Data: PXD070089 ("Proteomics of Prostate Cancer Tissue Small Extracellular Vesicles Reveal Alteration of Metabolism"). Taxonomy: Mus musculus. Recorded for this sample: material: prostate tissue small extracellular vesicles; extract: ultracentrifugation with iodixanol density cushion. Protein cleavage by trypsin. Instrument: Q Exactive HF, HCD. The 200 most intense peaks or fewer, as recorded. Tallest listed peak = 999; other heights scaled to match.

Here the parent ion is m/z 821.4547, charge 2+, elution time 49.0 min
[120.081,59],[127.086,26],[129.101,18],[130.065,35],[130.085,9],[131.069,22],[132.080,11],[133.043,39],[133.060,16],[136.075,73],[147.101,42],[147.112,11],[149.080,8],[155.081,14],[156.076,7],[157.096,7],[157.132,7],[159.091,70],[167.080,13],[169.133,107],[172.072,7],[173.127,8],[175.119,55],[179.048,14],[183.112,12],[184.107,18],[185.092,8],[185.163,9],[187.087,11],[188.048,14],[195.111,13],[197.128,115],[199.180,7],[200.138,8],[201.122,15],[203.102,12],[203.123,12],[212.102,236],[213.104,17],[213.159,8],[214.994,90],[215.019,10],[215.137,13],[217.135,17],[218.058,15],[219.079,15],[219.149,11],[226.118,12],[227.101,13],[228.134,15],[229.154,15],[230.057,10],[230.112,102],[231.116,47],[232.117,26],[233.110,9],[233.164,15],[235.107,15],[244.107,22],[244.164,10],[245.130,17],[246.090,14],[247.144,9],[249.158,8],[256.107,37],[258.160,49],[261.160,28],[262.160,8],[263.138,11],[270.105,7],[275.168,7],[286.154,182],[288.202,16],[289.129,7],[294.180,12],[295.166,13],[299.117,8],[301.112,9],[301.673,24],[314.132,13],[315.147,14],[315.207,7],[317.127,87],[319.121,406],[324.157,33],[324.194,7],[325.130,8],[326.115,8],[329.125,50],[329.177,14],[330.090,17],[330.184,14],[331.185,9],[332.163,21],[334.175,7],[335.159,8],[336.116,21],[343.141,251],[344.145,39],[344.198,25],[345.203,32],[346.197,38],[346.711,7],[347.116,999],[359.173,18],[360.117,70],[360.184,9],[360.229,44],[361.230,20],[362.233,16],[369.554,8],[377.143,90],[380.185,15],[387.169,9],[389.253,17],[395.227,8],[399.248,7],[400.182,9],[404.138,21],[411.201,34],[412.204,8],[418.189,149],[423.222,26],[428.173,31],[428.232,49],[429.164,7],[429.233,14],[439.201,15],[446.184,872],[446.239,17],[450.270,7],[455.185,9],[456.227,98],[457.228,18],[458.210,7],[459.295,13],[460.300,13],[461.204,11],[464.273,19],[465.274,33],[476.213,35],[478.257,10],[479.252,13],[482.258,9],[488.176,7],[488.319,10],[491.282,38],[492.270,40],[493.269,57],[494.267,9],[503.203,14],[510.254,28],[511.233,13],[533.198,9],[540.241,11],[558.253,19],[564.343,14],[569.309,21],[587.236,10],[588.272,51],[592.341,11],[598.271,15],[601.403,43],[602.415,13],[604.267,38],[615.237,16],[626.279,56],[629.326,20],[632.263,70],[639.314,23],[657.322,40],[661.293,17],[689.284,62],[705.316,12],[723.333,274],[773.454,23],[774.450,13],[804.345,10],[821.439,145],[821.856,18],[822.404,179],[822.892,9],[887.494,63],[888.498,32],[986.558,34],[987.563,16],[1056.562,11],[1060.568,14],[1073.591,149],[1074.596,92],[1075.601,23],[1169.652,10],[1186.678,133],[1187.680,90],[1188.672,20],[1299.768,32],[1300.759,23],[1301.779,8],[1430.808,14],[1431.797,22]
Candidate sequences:
- PNMIISVNGDLVTIR: firm
Modifications: none
Precursor mass error: +1.7 ppm
Intensity explained: 20%
Cleavages seen: 12 of 14
Source protein: Fatty acid-binding protein, adipocyte (Fabp4, P04117)
Protein positions: 39-53
Protein's organism: Mus musculus
Assigned peaks: 175.119 is y1; 288.202 is y2; 389.253 is y3; 488.319 is y4; 601.403 is y5; 773.454 is y7; 887.494 is y8; 986.558 is y9; 1073.591 is y10; 1186.678 is y11; 1299.768 is y12; 1430.808 is y13; 212.102 is b2; 343.141 is b3; 456.227 is b4; 569.309 is b5; 1056.562 is y10-NH3; 1169.652 is y11-NH3; 325.130 is b3-H2O; 326.115 is b3-NH3; 439.201 is b4-NH3; 639.314 is b6-NH3; 184.107 is a2; 315.147 is a3; 428.232 is a4; 213.104 is b2 isotope; 344.145 is b3 isotope; 429.233 is a4 isotope; 457.228 is b4 isotope; 774.450 is y7 isotope; 888.498 is y8 isotope; 987.563 is y9 isotope; 1074.596 is y10 isotope; 1075.601 is y10 2nd isotope; 1187.680 is y11 isotope